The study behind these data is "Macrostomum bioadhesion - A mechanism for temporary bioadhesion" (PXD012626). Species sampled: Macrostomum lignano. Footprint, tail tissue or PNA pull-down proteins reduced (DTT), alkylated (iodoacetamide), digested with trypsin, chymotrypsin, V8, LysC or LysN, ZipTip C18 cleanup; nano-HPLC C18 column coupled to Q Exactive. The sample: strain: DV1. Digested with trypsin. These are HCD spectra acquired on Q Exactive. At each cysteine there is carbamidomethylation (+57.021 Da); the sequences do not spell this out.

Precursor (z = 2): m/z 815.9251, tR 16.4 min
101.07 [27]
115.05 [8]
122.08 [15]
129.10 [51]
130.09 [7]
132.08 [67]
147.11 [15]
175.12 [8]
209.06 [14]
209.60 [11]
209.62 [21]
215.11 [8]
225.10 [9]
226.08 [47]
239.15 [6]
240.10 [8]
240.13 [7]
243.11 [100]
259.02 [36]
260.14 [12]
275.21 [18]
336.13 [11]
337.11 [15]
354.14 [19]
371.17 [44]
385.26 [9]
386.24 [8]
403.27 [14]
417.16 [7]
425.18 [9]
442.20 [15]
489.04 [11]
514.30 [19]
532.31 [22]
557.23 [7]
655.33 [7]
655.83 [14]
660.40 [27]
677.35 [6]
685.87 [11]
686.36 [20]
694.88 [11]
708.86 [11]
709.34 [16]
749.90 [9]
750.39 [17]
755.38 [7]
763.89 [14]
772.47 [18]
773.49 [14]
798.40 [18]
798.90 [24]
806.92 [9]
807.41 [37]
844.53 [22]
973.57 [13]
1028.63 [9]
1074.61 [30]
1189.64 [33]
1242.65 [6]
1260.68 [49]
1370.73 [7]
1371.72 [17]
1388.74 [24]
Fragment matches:
* 101.07 = imm(Q)
* 129.10 = y1-H2O
* 130.09 = y1-NH3
* 147.11 = y1
* 215.11 = a2
* 225.10 = b2-H2O
* 226.08 = b2-NH3
* 243.11 = b2
* 275.21 = y2
* 354.14 = b3-NH3
* 371.17 = b3
* 385.26 = y3-H2O
* 386.24 = y3-NH3
* 403.27 = y3
* 417.16 = ADTE internal
* 425.18 = b4-NH3
* 442.20 = b4
* 514.30 = y4-H2O
* 532.31 = y4
* 557.23 = b5
* 660.40 = y5
* 685.87 = y12-H2O 2+
* 686.36 = y12-NH3 2+
* 694.88 = y12 2+
* 749.90 = y13-H2O 2+
* 750.39 = y13-NH3 2+
* 773.49 = y6
* 806.92 = precursor-H2O 2+
* 807.41 = precursor-NH3 2+
* 844.53 = y7
* 973.57 = y8
* 1074.61 = y9
* 1189.64 = y10
* 1260.68 = y11
* 1370.73 = y12-H2O
* 1371.72 = y12-NH3
* 1388.74 = y12
Best hit: NQQADTEALKEQKK (confident)
Matched intensity: 67%
Backbone bonds with an ion: 12 of 13
Precursor neutral mass: 1629.836 Da
Order taken from the database: N1-Q2